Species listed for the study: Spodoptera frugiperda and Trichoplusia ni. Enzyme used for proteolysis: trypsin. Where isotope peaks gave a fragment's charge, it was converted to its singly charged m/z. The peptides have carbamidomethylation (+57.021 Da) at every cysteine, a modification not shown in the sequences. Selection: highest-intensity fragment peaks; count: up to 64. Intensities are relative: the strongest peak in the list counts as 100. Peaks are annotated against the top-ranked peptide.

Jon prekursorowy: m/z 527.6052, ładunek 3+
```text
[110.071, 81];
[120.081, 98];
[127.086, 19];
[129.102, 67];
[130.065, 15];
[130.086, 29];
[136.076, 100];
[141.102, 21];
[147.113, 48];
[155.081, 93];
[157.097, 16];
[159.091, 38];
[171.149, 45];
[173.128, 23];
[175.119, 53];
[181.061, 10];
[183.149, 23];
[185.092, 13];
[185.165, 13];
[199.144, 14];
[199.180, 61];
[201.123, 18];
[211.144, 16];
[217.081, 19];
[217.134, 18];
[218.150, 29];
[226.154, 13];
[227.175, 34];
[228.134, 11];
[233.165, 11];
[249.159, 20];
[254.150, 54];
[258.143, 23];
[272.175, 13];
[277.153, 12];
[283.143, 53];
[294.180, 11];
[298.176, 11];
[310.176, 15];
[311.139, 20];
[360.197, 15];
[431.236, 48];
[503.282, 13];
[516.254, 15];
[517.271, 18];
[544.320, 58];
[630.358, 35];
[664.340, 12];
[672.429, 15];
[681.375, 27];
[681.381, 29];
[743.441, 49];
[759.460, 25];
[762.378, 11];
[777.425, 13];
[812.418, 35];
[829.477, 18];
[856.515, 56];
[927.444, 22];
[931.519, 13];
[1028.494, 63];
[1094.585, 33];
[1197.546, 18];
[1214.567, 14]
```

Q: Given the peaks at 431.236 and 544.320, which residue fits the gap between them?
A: The spacing comes out at 113.084. That corresponds to leucine or isoleucine (L/I), residue mass 113.084.

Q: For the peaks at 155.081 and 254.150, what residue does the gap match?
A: The residue mass of valine (V) is 99.068, which matches the gap of 99.069.

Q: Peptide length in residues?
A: It contains 14 residues.

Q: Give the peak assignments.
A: 175.12 y1+ +R, 360.20 y3+ +AN, 431.24 y4+ +A, 544.32 y5+ +L, 681.38 y6+ +H, 812.42 y7+ +M, 927.44 y8+ +D, 1028.49 y9+ +T, 1214.57 y10+ +W, 155.08 b2+ +PG, 254.15 b3+ +V, 1197.55 y10-NH3+, 127.09 a2+, 226.15 a3+, 110.07 H immonium, 159.09 W immonium

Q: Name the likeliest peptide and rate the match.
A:
#1 PGVLWTDMHLAANR - 99%

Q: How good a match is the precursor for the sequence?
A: By calculation the m/z is 527.6049, which means an error of +0.5 ppm.

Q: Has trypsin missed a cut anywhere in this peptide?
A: No, none.